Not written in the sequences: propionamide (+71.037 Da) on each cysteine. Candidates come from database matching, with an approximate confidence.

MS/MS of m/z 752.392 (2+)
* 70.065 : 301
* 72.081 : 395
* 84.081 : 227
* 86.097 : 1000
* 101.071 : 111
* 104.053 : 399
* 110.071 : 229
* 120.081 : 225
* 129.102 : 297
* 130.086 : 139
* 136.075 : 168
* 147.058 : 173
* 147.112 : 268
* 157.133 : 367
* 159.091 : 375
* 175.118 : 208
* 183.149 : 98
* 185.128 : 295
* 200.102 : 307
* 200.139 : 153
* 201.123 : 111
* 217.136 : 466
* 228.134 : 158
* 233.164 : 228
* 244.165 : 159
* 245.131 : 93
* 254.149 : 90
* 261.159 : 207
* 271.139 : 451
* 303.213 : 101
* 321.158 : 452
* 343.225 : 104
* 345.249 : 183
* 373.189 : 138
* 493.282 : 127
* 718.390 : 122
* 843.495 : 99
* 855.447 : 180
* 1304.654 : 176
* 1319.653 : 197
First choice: ALMGLYHGQVLCK
Assignment confidence: very high, 99%
Next best: none close
Modified residues: only the fixed ones
Elemental formula: C67H110N18O17S2
Explained intensity: 61%
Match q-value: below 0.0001
Source protein: Trifunctional enzyme subunit alpha, mitochondrial (HADHA, P40939)
Taxon: Homo sapiens
Observed mass: 1502.769 Da
Residues whose order the peaks leave open: A1-L2, M3-G4, L5-Y6, G8-L11
What each peak is: 72.081 [immonium V]; 84.081 [immonium K-NH3]; 86.097 [immonium L/I]; 101.071 [immonium Q]; 104.053 [immonium M]; 110.071 [immonium H]; 129.102 [y(1)-H2O]; 130.086 [y(1)-NH3]; 136.075 [immonium Y]; 147.112 [y(1)]; 157.133 [a(2)]; 185.128 [b(2)]; 200.139 [int. QV-CO]; 217.136 [int. LM-CO]; 228.134 [int. QV]; 245.131 [int. LM]; 321.158 [y(2)]; 373.189 [b(4)]; 718.390 [y(6)]; 855.447 [y(7)]; 1319.653 [y(11)]

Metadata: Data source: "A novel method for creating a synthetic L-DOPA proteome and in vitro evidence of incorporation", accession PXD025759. Sample organism: Homo sapiens. Recorded for this sample: strain: SH-SY5Y; material: cell lysate tryptic digest (pooled, untreated cells); treatment: none (unconverted control digest); dose: none. The proteins underwent trypsin digestion. For these measurements the instrument was Q Exactive.